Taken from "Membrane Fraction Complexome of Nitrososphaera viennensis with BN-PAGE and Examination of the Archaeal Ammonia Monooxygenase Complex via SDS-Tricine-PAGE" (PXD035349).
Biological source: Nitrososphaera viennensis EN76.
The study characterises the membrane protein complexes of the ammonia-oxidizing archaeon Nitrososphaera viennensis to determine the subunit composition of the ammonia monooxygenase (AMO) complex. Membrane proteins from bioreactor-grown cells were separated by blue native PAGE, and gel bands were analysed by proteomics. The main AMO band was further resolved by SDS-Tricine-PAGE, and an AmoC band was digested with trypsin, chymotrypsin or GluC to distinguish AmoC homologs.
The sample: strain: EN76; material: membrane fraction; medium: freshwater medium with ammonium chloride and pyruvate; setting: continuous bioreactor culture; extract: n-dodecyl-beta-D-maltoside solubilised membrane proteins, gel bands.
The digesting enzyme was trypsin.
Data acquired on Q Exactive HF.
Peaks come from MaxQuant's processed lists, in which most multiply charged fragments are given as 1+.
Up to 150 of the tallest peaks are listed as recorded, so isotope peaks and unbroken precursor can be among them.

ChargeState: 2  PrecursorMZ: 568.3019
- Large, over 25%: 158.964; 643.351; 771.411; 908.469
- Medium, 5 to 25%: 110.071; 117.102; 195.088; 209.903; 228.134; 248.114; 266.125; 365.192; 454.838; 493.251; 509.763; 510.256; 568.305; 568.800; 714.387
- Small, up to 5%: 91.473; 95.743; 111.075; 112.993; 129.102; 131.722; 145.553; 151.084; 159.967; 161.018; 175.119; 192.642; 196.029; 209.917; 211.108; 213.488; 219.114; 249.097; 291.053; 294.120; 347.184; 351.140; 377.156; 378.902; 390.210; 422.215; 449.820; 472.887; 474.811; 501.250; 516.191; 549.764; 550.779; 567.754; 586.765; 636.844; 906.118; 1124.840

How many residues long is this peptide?
Number of residues: 12.

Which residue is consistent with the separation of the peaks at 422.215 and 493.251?
Here the gap is 71.036, a match for alanine (A) with its residue mass of 71.037.

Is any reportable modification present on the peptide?
No.

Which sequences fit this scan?
VQHGAPGVGASR
Certainty: very high, 99%

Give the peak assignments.
imm(H) (110.07), imm(H)+i (111.08), y(1) (175.12), HG internal (195.09), b(2)-NH3 (211.11), b(2) (228.13), QH internal (266.13), b(3)-H2O (347.18), b(3) (365.19), y(4) (390.21), b(4) (422.22), b(5) (493.25), y(11)-H2O²⁺ (509.76), y(11)-NH3²⁺ (510.26), precursor²⁺ (568.31), y(7) (643.35), y(8) (714.39), y(9) (771.41), y(10) (908.47)

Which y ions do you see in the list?
y1, y4, y7, y8, y9 and y10.